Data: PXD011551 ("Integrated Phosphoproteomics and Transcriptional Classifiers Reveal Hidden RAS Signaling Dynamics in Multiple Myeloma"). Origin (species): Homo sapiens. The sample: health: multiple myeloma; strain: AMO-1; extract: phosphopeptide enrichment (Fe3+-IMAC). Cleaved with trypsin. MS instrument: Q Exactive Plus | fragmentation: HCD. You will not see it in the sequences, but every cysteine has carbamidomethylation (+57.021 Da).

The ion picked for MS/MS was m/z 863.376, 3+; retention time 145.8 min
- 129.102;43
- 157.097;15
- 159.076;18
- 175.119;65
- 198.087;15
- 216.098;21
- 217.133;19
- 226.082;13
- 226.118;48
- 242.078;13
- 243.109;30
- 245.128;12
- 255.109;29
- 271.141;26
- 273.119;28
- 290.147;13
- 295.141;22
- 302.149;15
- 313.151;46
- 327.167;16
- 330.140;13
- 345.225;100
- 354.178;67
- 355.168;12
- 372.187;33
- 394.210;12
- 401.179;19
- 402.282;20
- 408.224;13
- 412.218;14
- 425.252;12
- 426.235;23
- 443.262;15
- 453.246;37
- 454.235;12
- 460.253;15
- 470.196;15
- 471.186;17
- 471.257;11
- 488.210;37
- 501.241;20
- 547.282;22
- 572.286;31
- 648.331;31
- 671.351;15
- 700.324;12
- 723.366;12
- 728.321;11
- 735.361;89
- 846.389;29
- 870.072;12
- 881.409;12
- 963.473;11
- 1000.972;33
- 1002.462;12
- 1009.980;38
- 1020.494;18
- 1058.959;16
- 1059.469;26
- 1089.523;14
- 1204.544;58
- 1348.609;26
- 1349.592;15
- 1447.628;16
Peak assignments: internal-VG-CO 129.102 | internal-VG 157.097 | b(2) 159.076 | y(1) 175.119 | internal-QS-H2O 198.087 | internal-QS 216.098 | internal-PQ 226.118 | internal-NQ 243.109 | b(3)-H2O 255.109 | b(3) 273.119 | internal-QSP-H2O 295.141 | internal-QSP 313.151 | internal-NQS 330.140 | y(3) 345.225 | internal-QSVG 372.187 | b(4) 401.179 | internal-PQSV 412.218 | y(4) 460.253 | b(5)-H2O 470.196 | b(5)-NH3 471.186 | b(5) 488.210 | y(5) 547.282 | y(6) 648.331 | y(7) 735.361 | y(8)-H2O 846.389 | b(9)-H2O 881.409 | y(9) 963.473 | y(10) 1020.494 | y(11)-H3PO4 1089.523 | y(12)-H3PO4 1204.544
Peptide: SANQSPQSVGSSGVDS[+79.9663]GVESTSDGLR (98%)
Modifications: phosphorylation on S16
Molecular formula: C98H163N32O48P
Calculated mass: 2587.1035 Da
From protein: Phosphatidate phosphatase LPIN1 (LPIN1, Q14693)
Location: 434-459
Order taken from the database: S1-A2, P6-S16, V18-E19, G24-L25